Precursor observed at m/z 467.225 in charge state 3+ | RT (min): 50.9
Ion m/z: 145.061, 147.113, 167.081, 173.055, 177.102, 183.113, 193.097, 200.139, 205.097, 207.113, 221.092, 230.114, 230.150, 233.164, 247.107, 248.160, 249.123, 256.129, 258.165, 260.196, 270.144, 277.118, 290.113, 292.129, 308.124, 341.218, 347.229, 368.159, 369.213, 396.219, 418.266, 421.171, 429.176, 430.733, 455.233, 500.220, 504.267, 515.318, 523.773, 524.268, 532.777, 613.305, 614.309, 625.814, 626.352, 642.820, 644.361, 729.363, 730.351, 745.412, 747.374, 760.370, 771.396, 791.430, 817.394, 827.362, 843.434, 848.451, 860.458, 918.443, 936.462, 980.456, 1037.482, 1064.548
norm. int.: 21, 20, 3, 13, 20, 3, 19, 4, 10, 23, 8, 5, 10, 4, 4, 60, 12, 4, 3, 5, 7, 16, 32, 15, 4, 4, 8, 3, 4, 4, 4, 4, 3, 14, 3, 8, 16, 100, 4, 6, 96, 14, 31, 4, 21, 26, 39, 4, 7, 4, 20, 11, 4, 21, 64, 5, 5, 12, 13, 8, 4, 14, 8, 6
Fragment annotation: 145.061 a2; 147.113 y1; 173.055 b2; 177.102 internal GF-CO; 193.097 internal GY-CO; 205.097 internal GF; 221.092 internal GY; 230.114 y4-H2O++; 230.150 y2-H2O; 248.160 y2; 308.124 a3; 368.159 internal YGF; 430.733 y7++; 500.220 internal NRND; 504.267 y8++; 523.773 y9-H2O++; 524.268 y9-NH3++; 532.777 y9++; 614.309 y10++; 642.820 y11++; 729.363 y6-H2O; 730.351 y6-NH3; 747.374 y6; 843.434 y7-NH3; 860.458 y7; 1037.482 b9; 1064.548 y9
Candidate peptides:
#1 N[Deamidated]GYGFINRNDTK 99%
Intensity explained: 48%
Cleavages seen: 9 of 11
Measured neutral mass: 1398.653 Da

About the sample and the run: The sample was prepared from Homo sapiens. The sample: strain: NB4; material: cells; medium: RPMI-1640; method: label-free nanoLC-MS/MS, Q Exactive, Top10 HCD. Digestion: trypsin. Fragmented by HCD.